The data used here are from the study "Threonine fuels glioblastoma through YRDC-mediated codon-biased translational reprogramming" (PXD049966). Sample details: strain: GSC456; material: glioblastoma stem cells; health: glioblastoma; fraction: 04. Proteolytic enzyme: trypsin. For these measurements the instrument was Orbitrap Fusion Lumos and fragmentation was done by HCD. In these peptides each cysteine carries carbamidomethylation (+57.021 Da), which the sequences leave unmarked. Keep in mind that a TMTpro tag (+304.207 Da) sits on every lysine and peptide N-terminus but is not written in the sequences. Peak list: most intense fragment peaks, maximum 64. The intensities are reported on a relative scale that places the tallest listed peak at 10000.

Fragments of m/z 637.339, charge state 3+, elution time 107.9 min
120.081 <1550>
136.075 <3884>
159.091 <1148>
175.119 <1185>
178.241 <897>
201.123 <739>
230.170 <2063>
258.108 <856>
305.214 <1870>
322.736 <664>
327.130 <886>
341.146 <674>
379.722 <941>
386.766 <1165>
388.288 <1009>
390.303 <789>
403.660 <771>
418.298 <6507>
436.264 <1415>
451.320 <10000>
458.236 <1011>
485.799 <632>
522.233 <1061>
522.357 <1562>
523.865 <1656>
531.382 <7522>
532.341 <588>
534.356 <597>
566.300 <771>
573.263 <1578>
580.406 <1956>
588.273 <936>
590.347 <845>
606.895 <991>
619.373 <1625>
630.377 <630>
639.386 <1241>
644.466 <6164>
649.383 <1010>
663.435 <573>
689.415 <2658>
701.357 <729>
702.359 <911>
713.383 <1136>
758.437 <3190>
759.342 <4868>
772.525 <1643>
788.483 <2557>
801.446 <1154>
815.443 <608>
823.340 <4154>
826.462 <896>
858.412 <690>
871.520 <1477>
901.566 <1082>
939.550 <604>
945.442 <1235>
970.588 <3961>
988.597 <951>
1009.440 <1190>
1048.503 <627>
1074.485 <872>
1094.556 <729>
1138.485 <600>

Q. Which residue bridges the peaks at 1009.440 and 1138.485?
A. The gap comes to 129.045. The residue that fits is glutamate (E), residue mass 129.043.

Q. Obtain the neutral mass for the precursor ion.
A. Multiplying (m/z − 1.00728) by 3 gives a neutral mass of 1908.995 Da.

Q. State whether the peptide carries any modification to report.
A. Yes - oxidation on M12.

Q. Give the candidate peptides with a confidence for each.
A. LLIQESVWDEAM(ox)R [almost certain]

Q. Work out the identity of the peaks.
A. {"imm. W": 159.09, "y1": 175.12, "whole tag": 305.21, "a1": 390.30, "y6-NH3++": 403.66, "b1": 418.30, "y4-CH4SO": 458.24, "y4": 522.23, "b2": 531.38, "y5-CH4SO": 573.26, "b3": 644.47, "y6-CH4SO": 759.34, "b4": 772.53, "y6": 823.34, "y7-CH4SO": 858.41, "b5": 901.57, "y8-CH4SO": 945.44, "b6-H2O": 970.59, "b6": 988.60, "y8": 1009.44, "y9-CH4SO": 1074.49, "y9": 1138.49}

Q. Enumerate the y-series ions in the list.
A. y1, y4, y6, y8 and y9.